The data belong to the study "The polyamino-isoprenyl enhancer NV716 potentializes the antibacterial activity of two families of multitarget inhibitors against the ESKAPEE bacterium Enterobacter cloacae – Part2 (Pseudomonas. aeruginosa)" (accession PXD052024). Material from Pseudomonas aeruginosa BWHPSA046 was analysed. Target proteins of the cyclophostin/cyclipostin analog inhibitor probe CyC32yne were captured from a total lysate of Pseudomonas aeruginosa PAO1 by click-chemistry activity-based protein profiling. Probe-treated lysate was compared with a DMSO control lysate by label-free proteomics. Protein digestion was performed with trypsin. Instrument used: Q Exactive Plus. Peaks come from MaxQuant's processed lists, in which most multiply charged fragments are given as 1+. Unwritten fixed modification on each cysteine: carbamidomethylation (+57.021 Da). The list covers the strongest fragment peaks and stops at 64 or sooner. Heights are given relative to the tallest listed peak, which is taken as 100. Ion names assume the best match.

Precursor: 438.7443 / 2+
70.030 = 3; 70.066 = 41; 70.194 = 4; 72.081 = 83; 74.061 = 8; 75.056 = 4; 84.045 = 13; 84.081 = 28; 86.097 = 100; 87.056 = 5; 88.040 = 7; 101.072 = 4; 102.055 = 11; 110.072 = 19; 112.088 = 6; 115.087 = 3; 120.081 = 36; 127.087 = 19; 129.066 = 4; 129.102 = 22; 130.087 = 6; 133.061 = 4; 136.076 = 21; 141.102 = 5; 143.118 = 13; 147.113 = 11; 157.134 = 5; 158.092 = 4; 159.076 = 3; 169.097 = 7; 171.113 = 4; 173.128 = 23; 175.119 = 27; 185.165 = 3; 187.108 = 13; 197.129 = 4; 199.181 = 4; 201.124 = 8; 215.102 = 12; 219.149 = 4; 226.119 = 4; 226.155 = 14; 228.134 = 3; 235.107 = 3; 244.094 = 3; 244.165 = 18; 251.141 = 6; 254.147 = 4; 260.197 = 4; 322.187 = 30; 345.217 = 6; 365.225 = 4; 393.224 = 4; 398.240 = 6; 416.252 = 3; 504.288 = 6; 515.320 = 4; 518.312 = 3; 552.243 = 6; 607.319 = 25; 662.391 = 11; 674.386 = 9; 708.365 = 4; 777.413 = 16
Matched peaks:
147.113	y1 +K
244.165	y2 +P
345.217	y3 +T
416.252	y4 +A
515.320	y5 +V
662.391	y6 +F
777.413	y7 +D
215.102	b2 +VD
129.102	y1-H2O
130.087	y1-NH3
226.155	y2-H2O
398.240	y4-H2O
187.108	a2
70.066	immonium P
72.081	immonium V
74.061	immonium T
84.081	immonium K-NH3
88.040	immonium D
120.081	immonium F
Proposed sequence: VDFVATPK
Estimated confidence: confident, 99%
Alternative assignments: n/a
Mods: none; Calculated mass: 875.4753 Da; Matched intensity: 43%; Backbone bonds with an ion: 7 of 7; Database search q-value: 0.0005; Order not fixed by the main ion series: none